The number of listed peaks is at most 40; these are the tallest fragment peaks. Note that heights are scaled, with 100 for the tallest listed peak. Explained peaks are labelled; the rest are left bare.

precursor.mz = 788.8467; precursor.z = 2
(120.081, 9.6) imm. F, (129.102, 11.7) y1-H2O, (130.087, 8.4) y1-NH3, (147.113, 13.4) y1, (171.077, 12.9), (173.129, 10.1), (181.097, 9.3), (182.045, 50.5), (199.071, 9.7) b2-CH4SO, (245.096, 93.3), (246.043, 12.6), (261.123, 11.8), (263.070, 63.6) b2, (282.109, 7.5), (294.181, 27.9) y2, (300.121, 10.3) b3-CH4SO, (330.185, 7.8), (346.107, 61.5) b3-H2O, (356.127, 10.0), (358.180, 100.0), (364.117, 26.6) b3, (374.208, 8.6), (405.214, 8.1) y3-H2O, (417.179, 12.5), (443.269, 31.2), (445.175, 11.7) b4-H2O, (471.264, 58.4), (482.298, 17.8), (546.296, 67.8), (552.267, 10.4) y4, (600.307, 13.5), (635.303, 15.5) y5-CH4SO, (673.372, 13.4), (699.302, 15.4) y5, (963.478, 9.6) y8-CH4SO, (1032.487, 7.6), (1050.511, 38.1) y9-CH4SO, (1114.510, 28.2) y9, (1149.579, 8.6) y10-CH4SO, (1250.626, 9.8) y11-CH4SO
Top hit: DM(+15.99)TVSNTIM(+15.99)EEFK, probability 0.99
Mods: oxidation on M2 and oxidation on M9
Chemical formula: C65H105N15O26S2
Theoretical neutral mass: 1575.6797 Da
Intensity explained: 42%
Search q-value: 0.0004
Precursor neutral mass: 1575.679 Da

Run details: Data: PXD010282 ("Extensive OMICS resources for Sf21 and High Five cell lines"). The study's record names Spodoptera frugiperda and Trichoplusia ni. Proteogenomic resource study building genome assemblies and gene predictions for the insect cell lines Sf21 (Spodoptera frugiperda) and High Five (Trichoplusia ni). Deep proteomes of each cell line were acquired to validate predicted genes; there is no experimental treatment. Sample conditions: strain: Sf21; material: cells; extract: tryptic peptides, high pH reversed-phase prefractionated; method: MaxQuant Andromeda peak list, HCD FTMS. Digestion was done with trypsin. Charge deconvolution was applied to those fragments whose charge was readable.